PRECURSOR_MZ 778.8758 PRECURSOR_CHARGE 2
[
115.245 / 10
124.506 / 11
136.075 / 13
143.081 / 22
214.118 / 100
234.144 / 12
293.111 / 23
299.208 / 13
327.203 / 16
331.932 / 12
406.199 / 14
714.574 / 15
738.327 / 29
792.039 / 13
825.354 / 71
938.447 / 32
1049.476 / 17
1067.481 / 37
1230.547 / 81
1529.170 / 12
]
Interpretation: AAAIYELSSSNSESK
P(correct): 0.99
Alternatives: nothing close
Modifications: none | Chemical formula: C65H105N17O27 | Theoretical neutral mass: 1555.7366 Da | Matched intensity: 87% | Bonds covered: 8 of 14 | Species: Flavobacterium johnsoniae | Precursor neutral mass: 1555.737 Da | Specificity: one end was not made by the enzyme
Peak labels: 136.075 -> imm. Y; 143.081 -> b2; 214.118 -> b3; 234.144 -> y2; 293.111 -> int. YE; 299.208 -> a4; 327.203 -> b4; 406.199 -> int. IYE; 738.327 -> y7; 825.354 -> y8; 938.447 -> y9; 1049.476 -> y10-H2O; 1067.481 -> y10; 1230.547 -> y11

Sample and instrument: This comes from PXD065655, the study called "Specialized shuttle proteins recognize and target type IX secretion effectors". Material from Flavobacterium johnsoniae was analysed. The sample: strain: CJ1827 (streptomycin-resistant derivative of ATCC 17061); material: cell lysate; medium: Casitone Yeast Extract (CYE); extract: anti-GFP co-immunoprecipitation after DSSO cross-linking. Peptides were produced with trypsin as the protease. Acquired on Q Exactive Plus. The peak lists were processed by MaxQuant, which moves fragments of known charge to their 1+ m/z.